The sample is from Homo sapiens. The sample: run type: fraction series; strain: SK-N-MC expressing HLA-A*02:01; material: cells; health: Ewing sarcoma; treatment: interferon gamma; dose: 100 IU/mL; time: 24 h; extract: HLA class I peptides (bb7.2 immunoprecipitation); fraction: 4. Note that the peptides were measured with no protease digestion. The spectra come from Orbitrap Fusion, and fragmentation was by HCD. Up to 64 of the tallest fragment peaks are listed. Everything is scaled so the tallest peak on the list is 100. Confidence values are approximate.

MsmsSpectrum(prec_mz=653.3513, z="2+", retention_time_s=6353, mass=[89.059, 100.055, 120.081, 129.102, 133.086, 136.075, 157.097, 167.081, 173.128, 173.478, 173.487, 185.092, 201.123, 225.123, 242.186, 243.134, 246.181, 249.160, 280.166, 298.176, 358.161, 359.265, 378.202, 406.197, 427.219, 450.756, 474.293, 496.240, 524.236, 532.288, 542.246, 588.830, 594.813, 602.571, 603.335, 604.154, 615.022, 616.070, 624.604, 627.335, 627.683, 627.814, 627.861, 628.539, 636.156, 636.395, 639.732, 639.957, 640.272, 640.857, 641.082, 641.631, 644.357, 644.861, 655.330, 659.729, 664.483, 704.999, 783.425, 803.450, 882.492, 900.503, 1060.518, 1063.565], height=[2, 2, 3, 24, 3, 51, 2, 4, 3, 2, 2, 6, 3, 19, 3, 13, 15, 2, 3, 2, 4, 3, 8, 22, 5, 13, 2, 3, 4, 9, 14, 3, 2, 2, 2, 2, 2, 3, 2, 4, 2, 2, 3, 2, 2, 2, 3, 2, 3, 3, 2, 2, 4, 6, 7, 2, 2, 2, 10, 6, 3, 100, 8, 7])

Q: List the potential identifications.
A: {"[+42.0106]-SLYPSLEDLKV": "99%"}

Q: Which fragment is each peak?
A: {"136.075": "immonium Y", "157.097": "int(PS-CO)", "167.081": "int(PS-H2O)", "173.128": "int(SL-CO)", "185.092": "int(PS)", "201.123": "int(SL)", "225.123": "b2-H2O", "242.186": "int(LK)", "243.134": "b2", "246.181": "y2", "280.166": "int(PSL-H2O)", "298.176": "int(PSL)", "358.161": "int(LED)", "359.265": "y3", "378.202": "a3", "406.197": "b3", "427.219": "int(PSLE)", "450.756": "y8^2", "474.293": "y4", "532.288": "y9^2", "542.246": "int(PSLED)", "588.830": "y10^2", "594.813": "b10^2", "603.335": "y5", "655.330": "int(PSLEDL)", "803.450": "y7", "882.492": "y8-H2O", "900.503": "y8", "1060.518": "b9", "1063.565": "y9"}

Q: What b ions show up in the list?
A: b2, b3, b9 and b10.

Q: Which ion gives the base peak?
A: The peak at m/z 900.503 comes from y8, that is, the last 8 residues (PSLEDLKV), charge 1+.